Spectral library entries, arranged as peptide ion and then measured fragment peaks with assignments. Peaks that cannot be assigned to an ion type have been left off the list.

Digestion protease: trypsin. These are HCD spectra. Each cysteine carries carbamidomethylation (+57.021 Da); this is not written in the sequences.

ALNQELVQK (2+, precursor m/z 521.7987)
147.112  194 [y1],
157.133  1000 [a2],
185.128  302 [b2],
228.134  136 [int(LN)],
243.108  244 [int(NQ)],
257.161  143 [y2-H2O],
258.144  297 [y2-NH3],
275.170  209 [y2],
299.171  26 [b3],
342.203  46 [int(ELV)],
371.193  40 [int(QEL)],
372.151  210 [int(NQE)],
374.241  289 [y3],
485.235  226 [int(LNQE)],
487.322  287 [y4],
598.362  50 [y5-H2O],
616.374  256 [y5],
726.416  43 [y6-H2O],
727.401  98 [y6-NH3],
744.427  153 [y6],
841.444  148 [y7-NH3],
858.463  573 [y7]
Probability correct: 0.99

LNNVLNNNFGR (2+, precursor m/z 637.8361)
175.119  76 [y1],
200.139  36 [a2],
211.107  82 [b2-NH3],
228.134  409 [b2],
229.093  145 [int(NN)],
232.141  41 [y2],
325.150  140 [b3-NH3],
328.162  42 [int(NNV)],
342.177  283 [b3],
413.248  55 [a4],
424.219  36 [b4-NH3],
441.246  64 [b4],
607.300  181 [y5],
704.315  53 [y6-NH3],
721.336  625 [y6],
817.395  80 [y7-NH3],
834.421  1000 [y7],
933.482  182 [y8],
1047.530  355 [y9]
Probability correct: 0.99

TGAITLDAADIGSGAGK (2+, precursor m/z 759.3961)
147.112  97 [y1],
159.076  481 [b2],
197.128  76 [int(IT-H2O)],
215.139  71 [int(IT)],
230.114  1000 [b3],
242.148  84 [int(GAI)],
315.203  352 [a4],
332.194  107 [y4],
343.199  117 [b4],
419.223  186 [y5],
426.233  314 [b5-H2O],
476.247  613 [y6],
589.336  201 [y7],
704.355  164 [y8],
775.400  441 [y9],
846.428  414 [y10],
961.449  746 [y11],
1074.547  462 [y12],
1175.601  640 [y13],
1288.679  113 [y14]
Probability correct: 0.99